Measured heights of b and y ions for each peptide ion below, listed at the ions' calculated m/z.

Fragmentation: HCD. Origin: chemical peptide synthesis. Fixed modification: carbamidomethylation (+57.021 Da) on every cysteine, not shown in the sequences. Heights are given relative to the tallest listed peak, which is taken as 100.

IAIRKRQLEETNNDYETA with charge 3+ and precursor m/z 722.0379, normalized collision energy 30
185.128 : 1 <b2>
191.103 : 36 <y2>
320.145 : 2 <y3>
554.851 : 2 <b9++>
619.372 : 3 <b10++>
669.896 : 2 <b11++>
726.918 : 8 <b12++>
783.939 : 11 <b13++>
841.453 : 100 <b14++>
922.984 : 40 <b15++>
987.506 : 82 <b16++>
1038.029 : 2 <b17++>

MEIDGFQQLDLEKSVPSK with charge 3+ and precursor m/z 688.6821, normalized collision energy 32
147.113 : 15 <y1>
234.145 : 12 <y2>
261.090 : 88 <b2>
331.198 : 100 <y3>
374.174 : 5 <b3>
430.266 : 7 <y4>
444.263 : 2 <y8++>
489.201 : 2 <b4>
501.777 : 3 <y9++>
517.298 : 9 <y5>
558.319 : 3 <y10++>
622.348 : 2 <y11++>
645.393 : 8 <y6>
686.378 : 5 <y12++>
759.912 : 3 <y13++>
774.436 : 8 <y7>
788.422 : 14 <y14++>
845.936 : 14 <y15++>
887.520 : 8 <y8>
902.478 : 15 <y16++>
966.999 : 3 <y17++>
1002.547 : 17 <y9>
1062.492 : 1 <b9>
1115.631 : 12 <y10>
1243.689 : 7 <y11>
1371.748 : 2 <y12>

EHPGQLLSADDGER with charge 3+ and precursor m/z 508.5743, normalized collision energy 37
175.119 : 26 <y1>
267.109 : 26 <b2>
275.124 : 2 <b5++>
304.162 : 2 <y2>
331.666 : 2 <b6++>
361.183 : 65 <y3>
364.162 : 2 <b3>
388.208 : 2 <b7++>
421.183 : 4 <b4>
431.725 : 3 <b8++>
476.210 : 43 <y4>
549.242 : 49 <b5>
591.237 : 44 <y5>
662.326 : 43 <b6>
749.306 : 100 <y7>
775.410 : 6 <b7>
862.390 : 18 <y8>

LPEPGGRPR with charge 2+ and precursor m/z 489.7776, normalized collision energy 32
175.119 : 16 <y1>
211.144 : 16 <b2>
272.172 : 10 <y2>
320.188 : 100 <y6++>
340.187 : 12 <b3>
384.709 : 16 <y7++>
433.236 : 95 <y8++>
542.316 : 4 <y5>
639.369 : 53 <y6>
707.383 : 2 <b7>
768.411 : 14 <y7>
865.464 : 6 <y8>

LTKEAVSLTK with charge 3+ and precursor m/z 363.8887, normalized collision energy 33
147.113 : 51 <y1>
215.139 : 10 <b2>
224.642 : 2 <y4++>
248.160 : 100 <y2>
272.160 : 1 <b5++>
343.234 : 8 <b3>
361.245 : 23 <y3>
438.263 : 7 <y8++>
448.277 : 67 <y4>
472.277 : 15 <b4>
488.787 : 3 <y9++>
543.314 : 16 <b5>
547.345 : 10 <y5>
618.382 : 16 <y6>
642.382 : 1 <b6>
729.414 : 11 <b7>
747.425 : 27 <y7>
875.520 : 1 <y8>

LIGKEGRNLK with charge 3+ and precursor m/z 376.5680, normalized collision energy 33
147.113 : 36 <y1>
227.175 : 3 <b2>
260.197 : 6 <y2>
294.185 : 4 <y5++>
358.706 : 8 <y6++>
422.754 : 14 <y7++>
451.264 : 86 <y8++>
507.806 : 21 <y9++>
587.362 : 43 <y5>
716.405 : 100 <y6>
844.500 : 3 <y7>
868.500 : 6 <b8>
901.521 : 18 <y8>

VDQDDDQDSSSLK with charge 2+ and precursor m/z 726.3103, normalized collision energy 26
147.113 : 23 <y1>
215.103 : 62 <b2>
260.197 : 20 <y2>
343.161 : 19 <b3>
347.229 : 19 <y3>
434.261 : 19 <y4>
521.293 : 42 <y5>
619.263 : 49 <y11++>
636.320 : 66 <y6>
676.776 : 35 <y12++>
764.378 : 30 <y7>
879.405 : 43 <y8>
994.432 : 48 <y9>
1109.459 : 100 <y10>
1352.545 : 19 <y12>

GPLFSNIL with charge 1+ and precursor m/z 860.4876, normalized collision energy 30
155.081 : 40 <b2>
245.186 : 6 <y2>
268.166 : 100 <b3>
415.234 : 36 <b4>
502.266 : 19 <b5>
616.309 : 25 <b6>
729.393 : 55 <b7>

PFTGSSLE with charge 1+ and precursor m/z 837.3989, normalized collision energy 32
148.060 : 9 <y1>
245.128 : 100 <b2>
261.145 : 21 <y2>
346.176 : 68 <b3>
403.198 : 33 <b4>
435.209 : 7 <y4>
490.230 : 35 <b5>
492.230 : 6 <y5>
577.262 : 25 <b6>
593.278 : 28 <y6>
690.346 : 13 <b7>
740.346 : 8 <y7>

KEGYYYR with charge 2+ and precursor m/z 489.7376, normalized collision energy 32
175.119 : 23 <y1>
258.145 : 3 <b2>
321.150 : 6 <b5++>
338.182 : 3 <y2>
501.246 : 10 <y3>
664.309 : 6 <y4>
721.330 : 85 <y5>
850.373 : 100 <y6>

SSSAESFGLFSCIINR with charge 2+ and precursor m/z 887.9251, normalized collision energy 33
175.071 : 7 <b2>
175.119 : 21 <y1>
262.103 : 4 <b3>
289.162 : 20 <y2>
333.140 : 6 <b4>
402.246 : 17 <y3>
462.183 : 6 <b5>
515.330 : 8 <y4>
549.215 : 2 <b6>
675.361 : 16 <y5>
753.305 : 3 <b8>
762.393 : 44 <y6>
909.461 : 70 <y7>
1022.545 : 24 <y8>
1079.567 : 100 <y9>
1226.635 : 41 <y10>
1313.667 : 58 <y11>
1442.710 : 17 <y12>
1513.747 : 4 <y13>
1600.779 : 3 <y14>